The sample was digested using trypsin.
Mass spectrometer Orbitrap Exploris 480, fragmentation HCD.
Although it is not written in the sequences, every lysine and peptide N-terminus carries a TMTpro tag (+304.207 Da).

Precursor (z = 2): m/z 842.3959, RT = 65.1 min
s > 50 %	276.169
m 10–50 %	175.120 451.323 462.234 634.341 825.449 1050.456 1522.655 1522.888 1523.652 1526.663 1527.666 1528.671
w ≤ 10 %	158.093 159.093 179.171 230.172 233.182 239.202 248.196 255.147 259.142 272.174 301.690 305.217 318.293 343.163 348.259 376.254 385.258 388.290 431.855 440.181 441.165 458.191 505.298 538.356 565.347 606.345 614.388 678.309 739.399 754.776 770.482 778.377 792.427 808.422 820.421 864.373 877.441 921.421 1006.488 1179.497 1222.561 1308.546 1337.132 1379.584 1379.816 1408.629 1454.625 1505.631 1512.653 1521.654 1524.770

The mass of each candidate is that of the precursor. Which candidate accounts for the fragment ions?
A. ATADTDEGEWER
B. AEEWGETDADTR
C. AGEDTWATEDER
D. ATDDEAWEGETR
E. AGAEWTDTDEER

B, i.e. AEEWGETDADTR. Matched b and y fragment ions: 3 for A, 16 for B, 4 for C, 7 for D and 3 for E.

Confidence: almost certain
Fragment annotation:
ion	m/z
y2	276.169
y4	462.234
b3	634.341
y1	175.120
y9	1050.456
cleaved tag	305.217
b1	376.254
y6	678.309
b4	820.421
y2-NH3	259.142
y10	1179.497
b10	1408.629
a3	606.345
b2	505.298
b5	877.441
y11	1308.546
b8	1222.561
y8	864.373
y1-NH3	158.093
b6	1006.488
a1	348.259
a4	792.427
immonium W	159.093